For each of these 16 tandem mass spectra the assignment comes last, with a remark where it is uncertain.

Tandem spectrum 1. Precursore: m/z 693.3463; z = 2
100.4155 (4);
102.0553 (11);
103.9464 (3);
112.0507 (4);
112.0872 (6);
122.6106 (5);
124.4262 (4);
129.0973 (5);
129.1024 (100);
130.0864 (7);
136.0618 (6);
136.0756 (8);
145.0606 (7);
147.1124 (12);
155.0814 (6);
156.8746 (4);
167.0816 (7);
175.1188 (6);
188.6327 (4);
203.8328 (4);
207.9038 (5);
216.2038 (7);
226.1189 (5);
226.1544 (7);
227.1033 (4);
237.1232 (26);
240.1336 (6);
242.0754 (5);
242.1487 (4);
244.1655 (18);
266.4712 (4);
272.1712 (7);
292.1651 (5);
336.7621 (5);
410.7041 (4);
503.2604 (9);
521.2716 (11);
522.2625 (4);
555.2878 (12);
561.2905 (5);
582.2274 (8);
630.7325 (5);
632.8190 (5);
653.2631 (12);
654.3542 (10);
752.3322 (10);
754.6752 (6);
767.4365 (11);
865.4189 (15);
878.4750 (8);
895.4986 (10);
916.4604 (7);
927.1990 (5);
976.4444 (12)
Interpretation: TYKQLVAGNS[+79.9663]PK
Conf.: 0.99
Alternatives: none
Calculated monoisotopic mass: 1384.6752 Da | Intensity explained: 61% | Source protein: Ribosomal RNA processing protein 36 homolog (RRP36, Q96EU6)
Fragment annotation:
- y1-H2O, 129.10
- y1-NH3, 130.09
- immonium Y, 136.08
- y1, 147.11
- y2-H2O, 226.15
- a2, 237.12
- y2, 244.17
- b4-H2O, 503.26
- b4, 521.27
- y6-H3PO4, 555.29
- y10(2+), 561.29
- y5, 582.23
- y6, 653.26
- y7-H3PO4, 654.35
- y7, 752.33
- y8-H3PO4, 767.44
- y8, 865.42
- y9-H3PO4, 895.50
- y9-NH3, 976.44

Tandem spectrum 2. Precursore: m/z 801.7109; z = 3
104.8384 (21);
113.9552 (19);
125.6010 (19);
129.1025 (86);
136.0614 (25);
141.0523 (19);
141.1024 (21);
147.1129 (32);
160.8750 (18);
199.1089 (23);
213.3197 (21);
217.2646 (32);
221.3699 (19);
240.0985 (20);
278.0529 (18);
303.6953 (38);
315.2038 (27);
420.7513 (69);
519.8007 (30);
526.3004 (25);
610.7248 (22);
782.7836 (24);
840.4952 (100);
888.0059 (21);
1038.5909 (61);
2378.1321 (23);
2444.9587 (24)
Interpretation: unidentified

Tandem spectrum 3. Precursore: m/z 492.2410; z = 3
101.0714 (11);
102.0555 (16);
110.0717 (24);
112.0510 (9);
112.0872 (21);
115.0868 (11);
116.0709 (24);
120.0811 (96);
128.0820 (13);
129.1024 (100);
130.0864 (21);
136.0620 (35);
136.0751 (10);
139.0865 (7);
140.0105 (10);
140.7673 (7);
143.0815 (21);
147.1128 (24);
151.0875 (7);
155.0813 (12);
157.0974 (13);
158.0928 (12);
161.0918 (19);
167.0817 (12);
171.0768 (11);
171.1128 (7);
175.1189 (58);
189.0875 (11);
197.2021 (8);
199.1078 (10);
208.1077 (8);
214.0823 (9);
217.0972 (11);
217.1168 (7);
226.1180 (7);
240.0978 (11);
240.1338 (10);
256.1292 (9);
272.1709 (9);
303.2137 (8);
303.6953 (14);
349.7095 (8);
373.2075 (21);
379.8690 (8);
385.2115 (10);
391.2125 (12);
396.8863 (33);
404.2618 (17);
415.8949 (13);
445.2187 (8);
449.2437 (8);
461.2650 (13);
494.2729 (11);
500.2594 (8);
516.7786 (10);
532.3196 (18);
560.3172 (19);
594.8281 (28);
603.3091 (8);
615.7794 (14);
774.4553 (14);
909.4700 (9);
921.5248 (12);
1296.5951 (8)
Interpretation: STS[+79.9663]PTFNKQTKR
Conf.: 0.98
Alternatives: none
Calculated monoisotopic mass: 1473.6977 Da | Intensity explained: 35% | Source protein: Fanconi anemia group J protein (BRIP1, Q9BX63)
Fragment annotation:
- immonium Q, 101.07
- immonium R-NH3, 112.09
- immonium F, 120.08
- y1-NH3, 158.09
- a2, 161.09
- b2-H2O, 171.08
- y1, 175.12
- b2, 189.09
- y2, 303.21
- y3, 404.26
- y7(2+), 461.27
- y4, 532.32
- y9(2+), 560.32
- y10-H3PO4(2+), 594.83
- y6, 774.46
- y7, 921.52

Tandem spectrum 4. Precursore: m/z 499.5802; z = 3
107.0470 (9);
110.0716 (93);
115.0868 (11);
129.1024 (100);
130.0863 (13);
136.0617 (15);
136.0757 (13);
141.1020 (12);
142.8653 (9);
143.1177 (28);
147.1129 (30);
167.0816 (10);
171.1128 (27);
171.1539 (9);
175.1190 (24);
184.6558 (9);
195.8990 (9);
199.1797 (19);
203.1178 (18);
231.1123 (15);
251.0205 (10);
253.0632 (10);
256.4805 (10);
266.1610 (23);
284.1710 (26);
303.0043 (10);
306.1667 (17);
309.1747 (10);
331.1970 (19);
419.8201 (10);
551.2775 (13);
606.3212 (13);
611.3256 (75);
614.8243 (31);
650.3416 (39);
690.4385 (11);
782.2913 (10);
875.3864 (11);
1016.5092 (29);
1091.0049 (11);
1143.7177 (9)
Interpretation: no reliable match

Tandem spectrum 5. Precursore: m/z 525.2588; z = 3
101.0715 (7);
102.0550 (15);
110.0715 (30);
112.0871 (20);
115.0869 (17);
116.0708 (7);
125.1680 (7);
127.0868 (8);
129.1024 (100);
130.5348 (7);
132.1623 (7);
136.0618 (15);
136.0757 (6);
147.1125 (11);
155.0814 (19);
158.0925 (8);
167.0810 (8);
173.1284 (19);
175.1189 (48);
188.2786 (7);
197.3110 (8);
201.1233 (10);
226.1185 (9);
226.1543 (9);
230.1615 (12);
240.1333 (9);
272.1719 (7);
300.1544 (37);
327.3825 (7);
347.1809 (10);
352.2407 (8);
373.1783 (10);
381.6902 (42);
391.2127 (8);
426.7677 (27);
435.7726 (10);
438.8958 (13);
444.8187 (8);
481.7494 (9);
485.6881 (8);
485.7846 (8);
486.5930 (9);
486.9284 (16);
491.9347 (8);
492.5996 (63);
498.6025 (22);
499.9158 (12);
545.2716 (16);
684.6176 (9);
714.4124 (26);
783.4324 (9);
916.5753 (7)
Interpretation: unknown

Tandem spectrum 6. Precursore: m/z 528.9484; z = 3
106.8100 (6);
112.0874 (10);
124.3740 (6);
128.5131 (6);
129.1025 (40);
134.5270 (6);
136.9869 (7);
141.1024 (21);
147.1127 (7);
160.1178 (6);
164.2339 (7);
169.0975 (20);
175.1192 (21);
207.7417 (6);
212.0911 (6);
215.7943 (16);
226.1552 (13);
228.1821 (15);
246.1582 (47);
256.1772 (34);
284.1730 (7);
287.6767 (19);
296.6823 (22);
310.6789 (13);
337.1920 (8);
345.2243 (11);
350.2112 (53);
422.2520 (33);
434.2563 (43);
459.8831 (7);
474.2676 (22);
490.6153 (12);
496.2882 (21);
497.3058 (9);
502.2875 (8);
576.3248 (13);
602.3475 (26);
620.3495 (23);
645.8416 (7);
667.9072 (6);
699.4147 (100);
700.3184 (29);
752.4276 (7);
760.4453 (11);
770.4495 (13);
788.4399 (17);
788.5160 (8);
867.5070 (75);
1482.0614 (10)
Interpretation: RVPS[+79.9663]PTPAPKEAVR
Conf.: 0.90
Alternatives: RVPSPT[+79.9663]PAPKEAVR (confidence 0.05)
The site of the modification is ambiguous.
Calculated monoisotopic mass: 1583.8185 Da | Intensity explained: 63% | Source protein: Serine/arginine repetitive matrix protein 2 (SRRM2, Q9UQ35)
Fragment annotation, taking the likeliest candidate:
- immonium R-NH3, 112.09
- int(PA-CO), 141.10
- int(PA), 169.10
- y1, 175.12
- int(PK), 226.16
- a2, 228.18
- b2, 256.18
- b6-H3PO4(2+), 310.68
- y3, 345.22
- y6(2+), 350.21
- b4-H3PO4, 422.25
- y8(2+), 434.26
- y4, 474.27
- precursor-H3PO4(3+), 496.29
- b6-H3PO4, 620.35
- y6, 699.41
- b6-H2O, 700.32
- y7, 770.45
- b8-H3PO4, 788.44
- y8, 867.51

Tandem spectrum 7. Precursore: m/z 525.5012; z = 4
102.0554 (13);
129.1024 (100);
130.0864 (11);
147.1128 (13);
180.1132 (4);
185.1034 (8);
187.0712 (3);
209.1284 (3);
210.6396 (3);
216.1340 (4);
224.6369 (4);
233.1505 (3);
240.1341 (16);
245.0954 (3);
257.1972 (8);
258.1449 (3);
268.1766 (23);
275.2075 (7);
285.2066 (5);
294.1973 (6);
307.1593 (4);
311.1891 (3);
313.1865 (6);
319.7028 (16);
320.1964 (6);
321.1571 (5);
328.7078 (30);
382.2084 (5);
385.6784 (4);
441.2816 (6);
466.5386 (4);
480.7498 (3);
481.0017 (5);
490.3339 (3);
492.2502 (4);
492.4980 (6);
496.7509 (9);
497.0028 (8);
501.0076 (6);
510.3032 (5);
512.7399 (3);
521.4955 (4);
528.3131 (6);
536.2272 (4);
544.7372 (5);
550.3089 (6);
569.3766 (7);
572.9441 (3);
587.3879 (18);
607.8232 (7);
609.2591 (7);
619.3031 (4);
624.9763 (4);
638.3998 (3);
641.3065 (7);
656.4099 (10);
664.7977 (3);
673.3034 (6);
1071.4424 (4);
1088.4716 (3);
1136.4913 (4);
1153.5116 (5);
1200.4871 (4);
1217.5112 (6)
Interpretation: none found

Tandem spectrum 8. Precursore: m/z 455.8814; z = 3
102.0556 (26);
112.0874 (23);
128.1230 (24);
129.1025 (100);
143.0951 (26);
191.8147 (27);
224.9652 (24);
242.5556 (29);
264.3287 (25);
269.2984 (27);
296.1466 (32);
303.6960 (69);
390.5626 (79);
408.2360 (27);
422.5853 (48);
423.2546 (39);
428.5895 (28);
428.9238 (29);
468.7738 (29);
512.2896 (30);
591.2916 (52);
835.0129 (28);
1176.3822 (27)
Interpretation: unassigned

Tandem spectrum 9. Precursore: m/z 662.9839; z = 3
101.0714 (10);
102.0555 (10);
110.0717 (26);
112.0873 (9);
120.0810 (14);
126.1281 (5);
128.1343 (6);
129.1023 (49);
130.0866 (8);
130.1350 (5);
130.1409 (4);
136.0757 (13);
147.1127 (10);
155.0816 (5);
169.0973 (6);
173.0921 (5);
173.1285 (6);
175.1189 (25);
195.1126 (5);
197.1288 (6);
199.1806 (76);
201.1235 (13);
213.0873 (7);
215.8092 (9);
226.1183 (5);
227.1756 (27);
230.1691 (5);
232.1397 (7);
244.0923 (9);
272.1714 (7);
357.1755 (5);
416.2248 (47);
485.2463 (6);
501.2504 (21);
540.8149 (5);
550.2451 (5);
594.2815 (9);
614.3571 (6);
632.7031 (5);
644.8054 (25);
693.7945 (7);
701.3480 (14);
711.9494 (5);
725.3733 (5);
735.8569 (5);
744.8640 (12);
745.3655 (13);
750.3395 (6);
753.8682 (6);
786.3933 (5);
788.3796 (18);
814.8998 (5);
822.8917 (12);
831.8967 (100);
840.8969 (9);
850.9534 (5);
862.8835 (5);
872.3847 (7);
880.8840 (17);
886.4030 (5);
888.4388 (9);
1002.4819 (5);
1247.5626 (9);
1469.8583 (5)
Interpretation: LLSSSLTADC[+57.0215]SLRS[+79.9663]PSGR
Conf.: 0.95
Alternatives: none
Calculated monoisotopic mass: 1985.9242 Da | Intensity explained: 58% | Source protein: N-alpha-acetyltransferase 30 (NAA30, Q147X3)
Fragment annotation:
- immonium R-NH3, 112.09
- int(TA-H2O), 155.08
- int(TA), 173.09
- int(LS-CO), 173.13
- y1, 175.12
- a2, 199.18
- int(LS), 201.12
- b2, 227.18
- y2, 232.14
- y4, 416.22
- y5-H3PO4, 485.25
- y9-H3PO4(2+), 501.25
- y9(2+), 550.25
- y11-H3PO4(2+), 594.28
- y12-H3PO4(2+), 644.81
- y12(2+), 693.79
- y13-H3PO4(2+), 701.35
- y14-H3PO4(2+), 744.86
- y14-H3PO4(2+) isotope, 745.37
- y13(2+), 750.34
- y15-H3PO4(2+), 788.38
- y16-H3PO4(2+), 831.90
- y16(2+), 880.88

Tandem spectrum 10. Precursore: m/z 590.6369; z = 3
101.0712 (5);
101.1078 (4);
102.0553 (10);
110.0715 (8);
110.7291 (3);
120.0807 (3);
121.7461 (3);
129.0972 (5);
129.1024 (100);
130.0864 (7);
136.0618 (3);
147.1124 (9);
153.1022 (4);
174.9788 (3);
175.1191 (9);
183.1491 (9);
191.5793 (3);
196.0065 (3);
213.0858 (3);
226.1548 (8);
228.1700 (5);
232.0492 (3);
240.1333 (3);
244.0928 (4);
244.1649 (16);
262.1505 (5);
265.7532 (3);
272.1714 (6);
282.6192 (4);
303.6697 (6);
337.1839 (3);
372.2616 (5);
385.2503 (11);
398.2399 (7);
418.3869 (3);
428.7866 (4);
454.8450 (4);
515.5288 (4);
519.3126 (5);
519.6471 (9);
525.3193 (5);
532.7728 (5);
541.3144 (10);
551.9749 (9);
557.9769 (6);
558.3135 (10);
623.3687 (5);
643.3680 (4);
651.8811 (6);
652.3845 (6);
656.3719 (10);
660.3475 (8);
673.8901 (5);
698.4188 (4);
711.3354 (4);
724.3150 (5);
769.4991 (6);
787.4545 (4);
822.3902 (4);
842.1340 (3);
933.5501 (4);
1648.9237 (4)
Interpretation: KVTS[+79.9663]PLQS[+79.9663]PTKAKPK
Conf.: 0.75
Alternatives: KVT[+79.9663]SPLQS[+79.9663]PTKAKPK (confidence 0.20)
The site of the modification is ambiguous.
Source protein: Pleckstrin homology domain-containing family A member 7 (PLEKHA7, Q6IQ23)
Fragment annotation, taking the likeliest candidate:
- immonium Q, 101.07
- a1, 101.11
- y1-H2O, 129.10
- y1-NH3, 130.09
- y1, 147.11
- y2-H2O, 226.15
- b2, 228.17
- y2, 244.16
- y3, 372.26
- y7(2+), 385.25
- b4-H3PO4, 398.24
- y9(2+), 532.77
- precursor-H3PO4(3+), 557.98
- precursor-H3PO4(3+) isotope, 558.31
- y7, 769.50

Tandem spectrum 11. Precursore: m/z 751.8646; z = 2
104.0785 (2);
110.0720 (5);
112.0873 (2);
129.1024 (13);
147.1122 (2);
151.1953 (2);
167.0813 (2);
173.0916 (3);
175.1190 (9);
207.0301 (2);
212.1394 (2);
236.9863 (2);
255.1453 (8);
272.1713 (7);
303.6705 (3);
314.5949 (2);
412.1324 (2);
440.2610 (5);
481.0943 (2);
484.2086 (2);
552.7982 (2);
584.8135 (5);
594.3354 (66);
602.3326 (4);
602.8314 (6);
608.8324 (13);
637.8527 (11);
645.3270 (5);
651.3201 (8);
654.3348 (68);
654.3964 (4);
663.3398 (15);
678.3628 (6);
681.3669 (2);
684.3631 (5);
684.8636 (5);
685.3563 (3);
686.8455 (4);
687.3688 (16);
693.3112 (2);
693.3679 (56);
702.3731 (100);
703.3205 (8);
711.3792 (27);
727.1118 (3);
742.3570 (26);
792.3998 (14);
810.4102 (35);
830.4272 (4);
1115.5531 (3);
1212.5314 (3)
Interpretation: unassigned

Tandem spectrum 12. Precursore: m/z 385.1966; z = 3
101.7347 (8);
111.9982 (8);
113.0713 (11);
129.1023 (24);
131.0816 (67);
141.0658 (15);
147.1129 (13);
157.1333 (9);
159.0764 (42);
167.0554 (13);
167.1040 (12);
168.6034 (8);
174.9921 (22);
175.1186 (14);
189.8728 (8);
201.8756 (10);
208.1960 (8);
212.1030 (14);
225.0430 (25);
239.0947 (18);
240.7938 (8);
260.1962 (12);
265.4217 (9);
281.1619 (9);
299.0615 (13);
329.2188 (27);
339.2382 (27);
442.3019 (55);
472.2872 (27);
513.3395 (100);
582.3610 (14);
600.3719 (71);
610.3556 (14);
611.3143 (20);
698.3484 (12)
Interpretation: no confident match

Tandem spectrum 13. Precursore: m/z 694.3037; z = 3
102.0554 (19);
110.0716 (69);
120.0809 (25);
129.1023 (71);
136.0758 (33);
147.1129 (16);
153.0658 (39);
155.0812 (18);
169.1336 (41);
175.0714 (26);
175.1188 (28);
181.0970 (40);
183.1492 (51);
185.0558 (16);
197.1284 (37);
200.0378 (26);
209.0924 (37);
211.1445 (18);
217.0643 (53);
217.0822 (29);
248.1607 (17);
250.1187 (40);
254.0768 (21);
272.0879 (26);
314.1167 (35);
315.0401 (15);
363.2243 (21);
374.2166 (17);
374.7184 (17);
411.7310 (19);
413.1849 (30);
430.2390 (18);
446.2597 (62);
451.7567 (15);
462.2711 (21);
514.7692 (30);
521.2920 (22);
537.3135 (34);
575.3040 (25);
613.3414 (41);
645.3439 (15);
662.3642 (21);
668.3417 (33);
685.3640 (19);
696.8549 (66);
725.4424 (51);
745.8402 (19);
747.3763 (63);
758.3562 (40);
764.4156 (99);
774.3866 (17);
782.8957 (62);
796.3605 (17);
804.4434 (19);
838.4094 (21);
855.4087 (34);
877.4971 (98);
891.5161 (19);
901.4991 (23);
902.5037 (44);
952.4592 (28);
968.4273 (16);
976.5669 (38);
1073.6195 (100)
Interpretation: no peptide assigned

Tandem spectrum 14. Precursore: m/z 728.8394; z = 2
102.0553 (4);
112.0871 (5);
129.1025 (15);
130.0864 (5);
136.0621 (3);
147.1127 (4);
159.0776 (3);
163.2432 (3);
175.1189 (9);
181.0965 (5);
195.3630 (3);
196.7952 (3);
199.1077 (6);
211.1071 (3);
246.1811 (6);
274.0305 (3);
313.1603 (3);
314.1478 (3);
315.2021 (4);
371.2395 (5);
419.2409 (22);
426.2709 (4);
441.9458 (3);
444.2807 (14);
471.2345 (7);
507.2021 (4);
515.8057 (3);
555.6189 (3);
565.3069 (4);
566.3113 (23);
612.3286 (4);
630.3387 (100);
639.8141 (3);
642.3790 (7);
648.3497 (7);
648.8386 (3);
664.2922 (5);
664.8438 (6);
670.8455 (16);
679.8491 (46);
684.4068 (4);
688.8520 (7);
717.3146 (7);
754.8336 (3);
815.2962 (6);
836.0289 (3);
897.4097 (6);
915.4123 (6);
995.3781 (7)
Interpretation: not identified

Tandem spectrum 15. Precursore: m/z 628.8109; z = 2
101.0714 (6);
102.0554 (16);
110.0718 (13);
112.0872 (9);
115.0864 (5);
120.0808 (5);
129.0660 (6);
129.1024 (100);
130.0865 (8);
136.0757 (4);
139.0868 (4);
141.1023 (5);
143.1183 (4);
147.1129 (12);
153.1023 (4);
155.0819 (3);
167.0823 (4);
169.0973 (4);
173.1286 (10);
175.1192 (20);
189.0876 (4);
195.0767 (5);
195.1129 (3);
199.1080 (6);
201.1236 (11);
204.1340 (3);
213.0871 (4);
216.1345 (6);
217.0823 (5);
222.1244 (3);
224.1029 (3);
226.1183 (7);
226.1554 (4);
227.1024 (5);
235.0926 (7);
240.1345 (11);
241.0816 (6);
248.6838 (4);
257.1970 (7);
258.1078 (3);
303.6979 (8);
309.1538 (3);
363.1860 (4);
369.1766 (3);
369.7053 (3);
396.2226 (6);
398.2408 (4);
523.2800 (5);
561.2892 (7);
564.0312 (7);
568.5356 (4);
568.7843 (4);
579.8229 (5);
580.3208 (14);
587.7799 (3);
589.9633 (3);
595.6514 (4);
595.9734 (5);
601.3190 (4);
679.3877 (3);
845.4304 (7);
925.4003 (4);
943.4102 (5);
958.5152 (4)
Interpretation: not identified

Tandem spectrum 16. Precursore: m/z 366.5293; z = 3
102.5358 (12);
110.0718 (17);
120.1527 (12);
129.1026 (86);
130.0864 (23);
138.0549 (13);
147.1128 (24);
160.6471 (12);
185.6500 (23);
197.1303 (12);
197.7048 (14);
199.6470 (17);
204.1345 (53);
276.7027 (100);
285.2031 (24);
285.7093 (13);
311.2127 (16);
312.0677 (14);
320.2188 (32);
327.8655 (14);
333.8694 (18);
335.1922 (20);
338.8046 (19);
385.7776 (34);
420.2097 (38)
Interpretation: RKLS[+79.9663]LSEGK
Conf.: 0.90
Alternatives: RKLSLS[+79.9663]EGK (confidence 0.10)
The site of the modification is ambiguous.
Calculated monoisotopic mass: 1096.5642 Da | Intensity explained: 43% | Source protein: Cytokine-like nuclear factor N-PAC (GLYR1, Q49A26)
Fragment annotation, taking the likeliest candidate:
- y1-H2O, 129.10
- y1-NH3, 130.09
- y1, 147.11
- b3(2+), 199.65
- y2, 204.13
- b2, 285.20
- precursor-H3PO4(3+), 333.87
- y4, 420.21

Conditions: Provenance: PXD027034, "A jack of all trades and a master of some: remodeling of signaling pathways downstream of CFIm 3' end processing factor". This sample is of Homo sapiens origin. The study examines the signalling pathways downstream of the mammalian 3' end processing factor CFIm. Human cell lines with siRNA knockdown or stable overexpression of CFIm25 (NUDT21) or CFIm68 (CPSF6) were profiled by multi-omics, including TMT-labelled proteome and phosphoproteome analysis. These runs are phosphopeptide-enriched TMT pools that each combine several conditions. Instrument for these spectra: Q Exactive HF.